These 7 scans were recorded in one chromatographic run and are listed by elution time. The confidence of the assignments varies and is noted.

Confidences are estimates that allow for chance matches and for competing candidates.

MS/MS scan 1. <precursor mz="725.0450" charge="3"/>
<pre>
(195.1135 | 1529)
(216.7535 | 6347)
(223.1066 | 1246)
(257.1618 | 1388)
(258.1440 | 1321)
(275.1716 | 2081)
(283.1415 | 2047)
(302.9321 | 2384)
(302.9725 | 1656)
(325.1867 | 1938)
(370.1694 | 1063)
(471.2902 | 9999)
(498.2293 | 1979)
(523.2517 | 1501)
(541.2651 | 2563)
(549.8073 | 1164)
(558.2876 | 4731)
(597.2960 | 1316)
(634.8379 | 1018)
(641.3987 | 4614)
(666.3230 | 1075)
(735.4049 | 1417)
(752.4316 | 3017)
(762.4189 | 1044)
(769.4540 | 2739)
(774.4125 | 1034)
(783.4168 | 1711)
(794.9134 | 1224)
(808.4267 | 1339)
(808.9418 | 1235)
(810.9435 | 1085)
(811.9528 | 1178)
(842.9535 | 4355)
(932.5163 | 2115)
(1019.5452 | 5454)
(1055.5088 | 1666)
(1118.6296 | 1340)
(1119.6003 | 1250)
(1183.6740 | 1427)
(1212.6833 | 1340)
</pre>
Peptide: TKEAQPGQSQVSYQGLPVQK
Confidence in the match: very likely, 90%
Other contenders: none in contention
Intensity explained: 59% | Bonds covered: 8 of 19 | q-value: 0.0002 | Protein: Latent-transforming growth factor beta-binding protein 1 (LTBP1, Q14766) | Residues: 511-530 | Protein's organism: Homo sapiens
Fragment annotation:
ion	m/z
y(2)+	275.1716
y(4)+	471.2902
y(6)+	641.3987
y(7)+	769.4540
y(8)+	932.5163
y(9)+	1019.5452
y(10)+	1118.6296
y(15)++	808.4267
b(5)+	558.2876
b(10)+	1055.5088
y(2)-H2O+	257.1618
y(2)-NH3+	258.1440
y(7)-NH3+	752.4316
b(5)-NH3+	541.2651
internal QPG	283.1415
internal PVQ	325.1867
internal PGQS	370.1694
internal PGQSQ	498.2293
internal PGQSQV	597.2960

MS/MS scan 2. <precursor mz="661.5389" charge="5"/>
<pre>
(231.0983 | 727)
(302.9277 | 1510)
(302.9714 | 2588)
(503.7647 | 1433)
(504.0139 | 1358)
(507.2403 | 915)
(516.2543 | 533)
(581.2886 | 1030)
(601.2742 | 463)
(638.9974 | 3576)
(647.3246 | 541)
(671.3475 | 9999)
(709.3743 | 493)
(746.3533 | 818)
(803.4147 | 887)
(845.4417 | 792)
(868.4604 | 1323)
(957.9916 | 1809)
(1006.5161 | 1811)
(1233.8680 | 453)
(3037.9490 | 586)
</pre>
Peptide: none found

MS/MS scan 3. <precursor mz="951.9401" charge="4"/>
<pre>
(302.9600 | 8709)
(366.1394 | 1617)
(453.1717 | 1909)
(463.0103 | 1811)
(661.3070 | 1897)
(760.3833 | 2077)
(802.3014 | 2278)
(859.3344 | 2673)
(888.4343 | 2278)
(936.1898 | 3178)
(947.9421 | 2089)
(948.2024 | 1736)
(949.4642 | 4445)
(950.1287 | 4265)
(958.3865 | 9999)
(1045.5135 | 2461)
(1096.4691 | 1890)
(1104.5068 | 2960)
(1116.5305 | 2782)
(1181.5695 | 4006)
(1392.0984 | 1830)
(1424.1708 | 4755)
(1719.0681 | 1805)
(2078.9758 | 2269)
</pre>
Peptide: unidentified

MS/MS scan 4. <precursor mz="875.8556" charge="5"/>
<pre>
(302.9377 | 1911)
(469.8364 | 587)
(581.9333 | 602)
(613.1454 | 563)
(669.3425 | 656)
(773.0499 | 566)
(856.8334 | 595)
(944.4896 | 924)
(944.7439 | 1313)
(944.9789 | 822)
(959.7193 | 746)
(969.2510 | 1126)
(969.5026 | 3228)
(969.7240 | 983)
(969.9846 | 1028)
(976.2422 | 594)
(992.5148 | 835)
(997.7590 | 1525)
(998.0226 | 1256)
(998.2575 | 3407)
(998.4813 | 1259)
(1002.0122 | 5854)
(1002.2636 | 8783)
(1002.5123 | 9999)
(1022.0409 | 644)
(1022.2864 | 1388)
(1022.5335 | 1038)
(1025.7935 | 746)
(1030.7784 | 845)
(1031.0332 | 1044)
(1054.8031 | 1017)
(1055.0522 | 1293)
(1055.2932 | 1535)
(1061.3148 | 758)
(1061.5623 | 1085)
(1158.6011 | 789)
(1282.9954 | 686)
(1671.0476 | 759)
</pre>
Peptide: unknown

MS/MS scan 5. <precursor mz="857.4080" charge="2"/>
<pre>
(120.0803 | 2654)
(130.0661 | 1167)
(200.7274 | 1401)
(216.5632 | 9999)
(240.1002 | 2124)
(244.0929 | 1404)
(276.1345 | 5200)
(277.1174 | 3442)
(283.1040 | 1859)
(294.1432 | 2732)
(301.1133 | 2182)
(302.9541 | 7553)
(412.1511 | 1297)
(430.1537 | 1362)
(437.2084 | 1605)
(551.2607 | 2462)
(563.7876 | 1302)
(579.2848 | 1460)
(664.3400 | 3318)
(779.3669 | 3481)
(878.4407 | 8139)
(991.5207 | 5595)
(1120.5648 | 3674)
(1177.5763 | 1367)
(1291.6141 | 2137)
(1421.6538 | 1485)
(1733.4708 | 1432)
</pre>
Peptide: no peptide assigned

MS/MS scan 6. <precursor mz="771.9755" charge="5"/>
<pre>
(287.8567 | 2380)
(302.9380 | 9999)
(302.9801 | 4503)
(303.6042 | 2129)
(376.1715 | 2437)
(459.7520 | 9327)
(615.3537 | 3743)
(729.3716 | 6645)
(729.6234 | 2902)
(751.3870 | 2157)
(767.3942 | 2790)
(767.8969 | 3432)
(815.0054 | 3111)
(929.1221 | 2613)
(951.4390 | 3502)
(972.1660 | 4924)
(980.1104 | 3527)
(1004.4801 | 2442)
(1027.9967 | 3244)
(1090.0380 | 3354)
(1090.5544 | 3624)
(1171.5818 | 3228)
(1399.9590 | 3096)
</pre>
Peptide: no confident match

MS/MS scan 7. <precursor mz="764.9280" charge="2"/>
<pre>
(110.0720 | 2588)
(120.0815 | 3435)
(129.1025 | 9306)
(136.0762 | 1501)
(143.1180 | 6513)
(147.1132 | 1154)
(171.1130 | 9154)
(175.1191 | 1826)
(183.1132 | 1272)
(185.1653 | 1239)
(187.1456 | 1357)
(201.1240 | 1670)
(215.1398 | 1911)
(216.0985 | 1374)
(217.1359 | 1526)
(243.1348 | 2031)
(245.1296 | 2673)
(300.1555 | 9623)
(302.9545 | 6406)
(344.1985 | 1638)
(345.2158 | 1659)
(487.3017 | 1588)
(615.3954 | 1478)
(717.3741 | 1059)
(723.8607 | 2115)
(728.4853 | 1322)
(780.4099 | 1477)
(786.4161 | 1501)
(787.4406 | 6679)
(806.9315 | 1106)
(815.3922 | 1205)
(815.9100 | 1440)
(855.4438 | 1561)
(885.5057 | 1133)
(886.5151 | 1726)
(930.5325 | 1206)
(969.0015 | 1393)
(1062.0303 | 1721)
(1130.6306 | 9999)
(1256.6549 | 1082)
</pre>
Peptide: GLEVPFVPMTLPTK
Confidence in the match: near certain, 99%
Other contenders: none in contention
Intensity explained: 64% | Bonds covered: 7 of 13 | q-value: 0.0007 | Protein: Phosphorylase b kinase regulatory subunit alpha, liver isoform (PHKA2, P46019) | Residues: 708-721 | Protein's organism: Homo sapiens
Fragment annotation:
ion	m/z
y(1)+	147.1132
y(3)+	345.2158
y(7)+	787.4406
y(8)+	886.5151
y(10)+	1130.6306
b(2)+	171.1130
b(3)+	300.1555
y(1)-H2O+	129.1025
a(2)+	143.1180
internal TL-CO	187.1456
internal TL	215.1398
internal PF-CO	217.1359
internal LE	243.1348
internal PF	245.1296
internal VPF	344.1985
imm(F)	120.0815

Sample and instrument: Sample source (organism): Homo sapiens. The sample: strain: HEK293; material: cells; extract: FLAG immunoprecipitation. The sample was digested using trypsin. Acquisition details: instrument Q Exactive HF, fragmentation HCD.